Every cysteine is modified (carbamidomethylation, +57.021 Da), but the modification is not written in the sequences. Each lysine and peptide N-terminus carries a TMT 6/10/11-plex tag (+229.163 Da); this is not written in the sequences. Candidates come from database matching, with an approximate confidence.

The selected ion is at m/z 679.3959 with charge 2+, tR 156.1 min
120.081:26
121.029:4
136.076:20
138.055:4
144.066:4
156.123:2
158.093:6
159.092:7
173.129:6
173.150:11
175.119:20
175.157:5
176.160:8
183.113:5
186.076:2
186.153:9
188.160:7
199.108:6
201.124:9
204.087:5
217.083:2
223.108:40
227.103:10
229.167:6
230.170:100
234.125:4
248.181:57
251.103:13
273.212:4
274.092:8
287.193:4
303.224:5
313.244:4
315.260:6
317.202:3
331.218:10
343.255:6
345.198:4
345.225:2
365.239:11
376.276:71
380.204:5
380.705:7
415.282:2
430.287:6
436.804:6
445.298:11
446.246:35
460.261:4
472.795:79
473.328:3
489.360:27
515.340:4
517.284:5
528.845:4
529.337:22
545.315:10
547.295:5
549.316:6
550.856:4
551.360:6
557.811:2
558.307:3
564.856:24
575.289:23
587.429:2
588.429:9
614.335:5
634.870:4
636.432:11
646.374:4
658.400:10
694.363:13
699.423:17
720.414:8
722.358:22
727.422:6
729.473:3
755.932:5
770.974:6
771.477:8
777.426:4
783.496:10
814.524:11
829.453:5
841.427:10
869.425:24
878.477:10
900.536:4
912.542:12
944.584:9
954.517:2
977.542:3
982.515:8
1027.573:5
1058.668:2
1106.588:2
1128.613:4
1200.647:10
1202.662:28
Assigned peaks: immonium F 120.081, whole tag 230.170, a1 303.224, b1 331.218, y1 376.276, b2 446.246, y2 489.360, a3 547.295, b3 575.289, y3 636.432, a4 694.363, b4 722.358, y4 783.496, a5 841.427, b5 869.425, y5 912.542, a6 954.517, b6 982.515, y6 1027.573
Proposed peptides: {"TDEFFLK": 0.90}
Mods: only the fixed ones; Intensity explained: 37%; Protein: Collagen alpha-3(VI) chain (COL6A3, P12111); Organism: Homo sapiens; Residues whose order the peaks leave open: none

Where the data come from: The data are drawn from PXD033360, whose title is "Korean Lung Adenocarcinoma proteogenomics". Source organism: Homo sapiens. Recorded for this sample: material: lung tissue; clinical group: never-smoker lung adenocarcinoma without EGFR or ALK alteration; extract: tryptic peptides, high-pH reversed-phase fraction, global proteome; fraction: 22. Digested with trypsin. MS2 spectra: HCD, acquired on Q Exactive.